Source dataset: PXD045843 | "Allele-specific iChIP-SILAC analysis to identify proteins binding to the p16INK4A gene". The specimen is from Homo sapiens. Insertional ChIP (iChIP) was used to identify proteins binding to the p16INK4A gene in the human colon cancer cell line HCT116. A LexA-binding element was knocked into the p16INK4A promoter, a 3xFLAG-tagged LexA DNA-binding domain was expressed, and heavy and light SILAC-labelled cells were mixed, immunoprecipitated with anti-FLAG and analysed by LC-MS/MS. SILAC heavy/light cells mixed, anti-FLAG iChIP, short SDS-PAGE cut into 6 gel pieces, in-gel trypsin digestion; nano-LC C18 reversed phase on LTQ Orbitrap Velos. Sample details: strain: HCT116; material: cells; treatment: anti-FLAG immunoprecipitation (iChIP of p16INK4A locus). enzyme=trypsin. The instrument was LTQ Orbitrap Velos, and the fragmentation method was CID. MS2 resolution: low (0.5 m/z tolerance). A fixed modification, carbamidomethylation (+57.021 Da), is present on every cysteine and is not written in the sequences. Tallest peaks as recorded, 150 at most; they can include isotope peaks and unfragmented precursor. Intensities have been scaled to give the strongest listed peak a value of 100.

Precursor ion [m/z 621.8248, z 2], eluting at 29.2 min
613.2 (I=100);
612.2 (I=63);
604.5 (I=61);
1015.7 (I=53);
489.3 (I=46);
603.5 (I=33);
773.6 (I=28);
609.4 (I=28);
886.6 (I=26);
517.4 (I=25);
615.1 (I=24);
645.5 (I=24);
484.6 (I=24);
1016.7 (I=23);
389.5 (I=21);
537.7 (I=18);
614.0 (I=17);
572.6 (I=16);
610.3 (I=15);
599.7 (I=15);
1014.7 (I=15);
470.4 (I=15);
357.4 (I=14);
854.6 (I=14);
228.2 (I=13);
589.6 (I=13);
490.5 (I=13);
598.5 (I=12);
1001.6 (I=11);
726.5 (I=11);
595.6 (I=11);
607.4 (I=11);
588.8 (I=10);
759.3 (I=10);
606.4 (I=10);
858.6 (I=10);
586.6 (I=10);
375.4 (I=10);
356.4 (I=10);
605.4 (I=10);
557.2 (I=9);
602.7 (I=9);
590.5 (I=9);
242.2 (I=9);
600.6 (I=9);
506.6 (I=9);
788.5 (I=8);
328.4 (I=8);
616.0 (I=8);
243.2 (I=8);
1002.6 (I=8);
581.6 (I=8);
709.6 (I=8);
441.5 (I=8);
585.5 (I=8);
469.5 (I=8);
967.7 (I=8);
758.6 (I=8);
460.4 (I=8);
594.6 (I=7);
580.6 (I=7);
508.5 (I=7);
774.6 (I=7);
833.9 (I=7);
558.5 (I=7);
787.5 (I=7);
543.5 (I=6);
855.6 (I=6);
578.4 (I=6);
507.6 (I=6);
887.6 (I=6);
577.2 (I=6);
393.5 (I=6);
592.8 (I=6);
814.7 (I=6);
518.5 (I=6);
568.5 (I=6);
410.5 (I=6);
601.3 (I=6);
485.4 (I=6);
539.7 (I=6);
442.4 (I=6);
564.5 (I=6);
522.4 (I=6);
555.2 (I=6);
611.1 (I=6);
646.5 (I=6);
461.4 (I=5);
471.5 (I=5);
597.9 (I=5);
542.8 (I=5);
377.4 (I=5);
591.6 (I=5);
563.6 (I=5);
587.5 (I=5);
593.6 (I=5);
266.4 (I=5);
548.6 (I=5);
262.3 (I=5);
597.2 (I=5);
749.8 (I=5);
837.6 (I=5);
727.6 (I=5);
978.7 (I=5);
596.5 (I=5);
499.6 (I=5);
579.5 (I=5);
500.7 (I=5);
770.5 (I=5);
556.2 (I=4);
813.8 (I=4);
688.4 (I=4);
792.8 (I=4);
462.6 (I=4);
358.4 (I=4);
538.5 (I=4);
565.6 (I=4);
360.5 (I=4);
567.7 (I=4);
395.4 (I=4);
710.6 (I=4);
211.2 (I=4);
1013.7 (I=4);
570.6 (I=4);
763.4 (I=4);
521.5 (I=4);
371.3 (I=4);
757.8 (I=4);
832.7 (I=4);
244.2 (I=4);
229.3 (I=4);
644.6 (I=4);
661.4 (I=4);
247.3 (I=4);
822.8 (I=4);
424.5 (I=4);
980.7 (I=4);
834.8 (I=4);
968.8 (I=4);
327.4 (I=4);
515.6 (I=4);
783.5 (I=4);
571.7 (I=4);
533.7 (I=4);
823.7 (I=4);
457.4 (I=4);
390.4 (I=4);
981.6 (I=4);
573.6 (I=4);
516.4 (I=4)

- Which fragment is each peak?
  613.2 -> parent-H2O++; 1015.7 -> y9+; 773.6 -> y7+; 886.6 -> y8+; 517.4 -> y5+; 645.5 -> y6+; 1016.7 -> y9+ M+1; 389.5 -> y3+; 572.6 -> y10++; 470.4 -> b4+; 357.4 -> b3+; 854.6 -> b8+; 228.2 -> b2+; 598.5 -> b5+; 1001.6 -> b9+; 726.5 -> b6+; 242.2 -> y2+; 1002.6 -> b9+ M+1; 709.6 -> b6-NH3+; 460.4 -> y4+; 774.6 -> y7+ M+1; 855.6 -> b8+ M+1; 887.6 -> y8+ M+1; 518.5 -> y5+ M+1; 646.5 -> y6+ M+1; 471.5 -> b4+ M+1; 727.6 -> b6+ M+1; 358.4 -> b3+ M+1; 710.6 -> b6-NH3+ M+1; 371.3 -> y3-H2O+; 783.5 -> b7+; 390.4 -> y3+ M+1

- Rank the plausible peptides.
  VQELQQGAFGR(+10.01)
Match probability: 99%